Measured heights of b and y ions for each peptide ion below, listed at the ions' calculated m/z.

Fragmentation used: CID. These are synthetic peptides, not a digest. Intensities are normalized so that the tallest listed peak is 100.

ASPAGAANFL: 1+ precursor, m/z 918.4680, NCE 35
<peaks>
847.4308/1 y9
787.3734/48 b9
760.3988/100 y8
663.3461/1 y7
640.3049/11 b8
592.3090/7 y6
535.2875/1 y5
526.2620/10 b7
464.2504/1 y4
455.2249/6 b6
393.2133/1 y3
384.1878/1 b5
327.1663/1 b4
279.1703/1 y2
</peaks>

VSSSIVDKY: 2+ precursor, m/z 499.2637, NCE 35
<peaks>
898.4517/28 y8
816.4462/61 b8
811.4196/100 y7
724.3876/25 y6
688.3512/16 b7
637.3555/25 y5
573.3243/13 b6
524.2715/96 y4
474.2558/34 b5
449.7295/3 y8²⁺
425.2031/37 y3
408.7267/7 b8²⁺
406.2134/8 y7²⁺
361.1718/5 b4
319.1814/2 y5²⁺
310.1761/18 y2
274.1397/1 b3
187.1077/30 b2
182.0812/36 y1
</peaks>

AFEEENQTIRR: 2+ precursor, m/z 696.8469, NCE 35
<peaks>
1218.5750/54 b10
1174.5811/2 y9
1062.4739/2 b9
1045.5385/4 y8
949.3898/4 b8
916.4959/2 y7
848.3421/5 b7
787.4533/13 y6
720.2835/6 b6
673.4104/7 y5
661.3284/13 y10²⁺
609.7911/1 b10²⁺
606.2406/7 b5
587.7942/19 y9²⁺
545.3518/9 y4
523.2729/100 y8²⁺
477.1980/6 b4
458.7516/70 y7²⁺
444.3041/4 y3
394.2303/71 y6²⁺
348.1554/7 b3
337.2088/3 y5²⁺
331.2201/4 y2
219.1128/13 b2
</peaks>

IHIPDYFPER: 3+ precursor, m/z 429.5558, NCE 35
<peaks>
886.4457/6 b7
826.3730/1 y6
739.3774/23 b6
711.3461/1 y5
587.2880/1 y9²⁺
576.3140/5 b5
556.7742/1 b9²⁺
548.2827/8 y4
518.7585/1 y8²⁺
492.2529/1 b8²⁺
462.2165/1 y7²⁺
461.2871/1 b4
443.7265/85 b7²⁺
401.2143/100 y3
370.1923/8 b6²⁺
364.2343/1 b3
356.1767/11 y5²⁺
304.1616/3 y2
288.6606/1 b5²⁺
274.6450/14 y4²⁺
251.1503/1 b2
231.1472/1 b4²⁺
201.1108/19 y3²⁺
175.1190/1 y1
</peaks>

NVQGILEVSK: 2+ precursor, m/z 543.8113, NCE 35
<peaks>
972.5724/1 y9
940.5098/4 b9
873.5040/100 y8
853.4778/7 b8
754.4094/4 b7
745.4454/59 y7
688.4240/6 y6
625.3668/9 b6
575.3399/23 y5
512.2827/13 b5
486.7899/9 y9²⁺
462.2558/16 y4
437.2556/18 y8²⁺
399.1987/4 b4
373.2263/1 y7²⁺
344.7156/1 y6²⁺
342.1772/19 b3
333.2133/7 y3
288.1736/1 y5²⁺
234.1448/6 y2
214.1186/22 b2
</peaks>

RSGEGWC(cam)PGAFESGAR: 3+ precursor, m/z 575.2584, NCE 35
<peaks>
1058.4473/3 b10
1051.4625/3 y10
987.4101/1 b9
930.3887/1 b8
891.4319/74 y9
833.3359/36 b7
794.3792/5 y8
784.3334/1 y15²⁺
775.3281/2 b15²⁺
740.8173/6 y14²⁺
737.3577/4 y7
712.3066/5 y13²⁺
711.2988/11 b13²⁺
673.3052/17 b6
667.7828/17 b12²⁺
666.3206/27 y6
647.7853/3 y12²⁺
619.2746/2 y11²⁺
603.2615/15 b11²⁺
529.7272/56 b10²⁺
526.2349/22 y10²⁺
519.2521/19 y5
494.2087/8 b9²⁺
487.2259/5 b5
465.6980/3 b8²⁺
446.2196/100 y9²⁺
430.2045/3 b4
417.1716/73 b7²⁺
390.2096/10 y4
369.1825/2 y7²⁺
337.1562/13 b6²⁺
333.6639/5 y6²⁺
303.1775/6 y3
301.1619/1 b3
260.1297/2 y5²⁺
246.1561/1 y2
244.1404/5 b2
244.1166/5 b5²⁺
175.1190/2 y1
</peaks>

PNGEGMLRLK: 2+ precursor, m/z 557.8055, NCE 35
<peaks>
1017.5510/22 y9
968.4982/20 b9
903.5081/86 y8
855.4141/17 b8
846.4866/24 y7
717.4440/100 y6
699.3130/11 b7
660.4225/16 y5
586.2289/4 b6
529.3820/51 y4
509.2791/51 y9²⁺
484.7527/23 b9²⁺
455.1885/3 b5
452.2577/17 y8²⁺
428.2107/15 b8²⁺
423.7469/4 y7²⁺
416.2980/22 y3
398.1670/30 b4
359.2256/4 y6²⁺
269.1244/11 b3
260.1969/9 y2
212.1030/25 b2
</peaks>

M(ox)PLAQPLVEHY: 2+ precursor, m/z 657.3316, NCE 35
<peaks>
1166.6205/4 y10
1132.5819/4 b10
1069.5676/18 y9
995.5230/12 b9
956.4836/49 y8
885.4465/12 y7
866.4804/14 b8
767.4120/5 b7
757.3879/100 y6
660.3351/1 y5
583.8138/11 y10²⁺
566.7946/63 b10²⁺
557.2752/34 b5
547.2511/7 y4
478.7455/1 y8²⁺
448.1827/22 y3
443.2269/2 y7²⁺
429.2166/18 b4
379.1976/3 y6²⁺
358.1795/18 b3
319.1401/13 y2
245.0954/12 b2
</peaks>

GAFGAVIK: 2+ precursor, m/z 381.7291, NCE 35
<peaks>
634.3923/100 y6
616.3453/11 b7
503.2613/4 b6
487.3239/34 y5
430.3024/4 y4
404.1928/3 b5
359.2653/4 y3
353.2183/1 y7²⁺
333.1557/2 b4
317.6998/66 y6²⁺
276.1343/11 b3
260.1969/3 y2
147.1128/5 y1
129.0659/17 b2
</peaks>

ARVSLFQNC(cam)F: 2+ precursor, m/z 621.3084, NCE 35
<peaks>
1076.5305/5 b9
1014.4713/9 y8
916.4999/29 b8
915.4029/5 y7
828.3709/8 y6
802.4570/59 b7
715.2868/36 y5
674.3984/52 b6
568.2184/28 y4
538.7689/100 b9²⁺
527.3300/54 b5
458.7536/14 b8²⁺
440.1598/26 y3
414.2459/11 b4
401.7321/2 b7²⁺
337.7029/1 b6²⁺
327.2139/6 b3
326.1169/17 y2
264.1686/1 b5²⁺
228.1455/4 b2
</peaks>

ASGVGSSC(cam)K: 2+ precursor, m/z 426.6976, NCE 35
<peaks>
781.3509/3 y8
706.2825/5 b8
694.3188/36 y7
637.2974/8 y6
546.2518/2 b7
538.2290/100 y5
481.2075/11 y4
459.2198/2 b6
391.1791/12 y8²⁺
372.1878/5 b5
347.6631/11 y7²⁺
319.1523/1 y6²⁺
315.1663/30 b4
307.1435/2 y2
241.1074/1 y4²⁺
216.0979/5 b3
159.0764/8 b2
147.1128/2 y1
</peaks>

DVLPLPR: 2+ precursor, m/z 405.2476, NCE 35
<peaks>
635.3763/2 b6
595.3926/30 y5
538.3235/1 b5
482.3085/100 y4
425.2395/1 b4
385.2558/1 y3
347.7342/1 y6²⁺
328.1867/58 b3
298.2000/32 y5²⁺
272.1717/1 y2
241.6579/5 y4²⁺
215.1026/28 b2
175.1190/2 y1
</peaks>